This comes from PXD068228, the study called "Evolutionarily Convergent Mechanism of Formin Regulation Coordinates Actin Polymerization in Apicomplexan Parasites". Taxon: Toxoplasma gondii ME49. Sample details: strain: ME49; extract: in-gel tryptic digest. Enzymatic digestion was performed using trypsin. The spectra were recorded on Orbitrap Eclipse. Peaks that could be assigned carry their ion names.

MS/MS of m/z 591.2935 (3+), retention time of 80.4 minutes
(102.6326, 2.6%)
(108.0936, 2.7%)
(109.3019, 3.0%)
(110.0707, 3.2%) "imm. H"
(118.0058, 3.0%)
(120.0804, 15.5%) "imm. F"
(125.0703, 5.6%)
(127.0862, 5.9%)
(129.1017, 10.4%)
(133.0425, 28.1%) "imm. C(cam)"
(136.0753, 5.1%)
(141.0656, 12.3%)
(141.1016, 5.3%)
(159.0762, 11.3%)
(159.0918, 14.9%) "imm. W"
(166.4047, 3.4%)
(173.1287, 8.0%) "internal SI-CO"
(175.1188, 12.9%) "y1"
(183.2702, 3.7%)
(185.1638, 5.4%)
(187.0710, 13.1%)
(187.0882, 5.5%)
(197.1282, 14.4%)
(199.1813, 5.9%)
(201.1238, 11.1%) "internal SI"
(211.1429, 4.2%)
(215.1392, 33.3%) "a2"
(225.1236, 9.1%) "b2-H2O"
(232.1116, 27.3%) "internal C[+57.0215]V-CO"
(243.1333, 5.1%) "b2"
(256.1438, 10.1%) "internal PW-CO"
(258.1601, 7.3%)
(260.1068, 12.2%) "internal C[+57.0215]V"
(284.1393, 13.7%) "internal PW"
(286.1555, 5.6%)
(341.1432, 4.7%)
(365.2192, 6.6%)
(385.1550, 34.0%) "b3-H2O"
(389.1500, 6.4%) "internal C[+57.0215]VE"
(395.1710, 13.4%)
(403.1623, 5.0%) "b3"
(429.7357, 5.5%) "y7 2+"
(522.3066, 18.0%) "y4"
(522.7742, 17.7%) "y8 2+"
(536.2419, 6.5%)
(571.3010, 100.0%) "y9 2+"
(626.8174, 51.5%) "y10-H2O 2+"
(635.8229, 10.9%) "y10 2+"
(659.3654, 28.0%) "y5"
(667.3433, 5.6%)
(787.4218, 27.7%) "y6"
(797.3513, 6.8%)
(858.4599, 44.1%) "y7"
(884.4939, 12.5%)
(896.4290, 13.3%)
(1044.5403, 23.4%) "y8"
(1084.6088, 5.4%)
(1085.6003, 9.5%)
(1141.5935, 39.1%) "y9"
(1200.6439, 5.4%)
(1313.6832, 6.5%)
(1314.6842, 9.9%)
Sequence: ELC[+57.0215]VEPWAQHFSIR - 99%
PTMs: carbamidomethylation on C3 | Elemental formula: C80H118N22O22S | Precursor mass error: +4.2 ppm | Bond coverage: 10 of 13 | From protein: TFIIS N-terminal domain-containing protein (TGME49_269710, S8EY76) | Location: 982-995 | Order taken from the database: E1-L2, F11-I13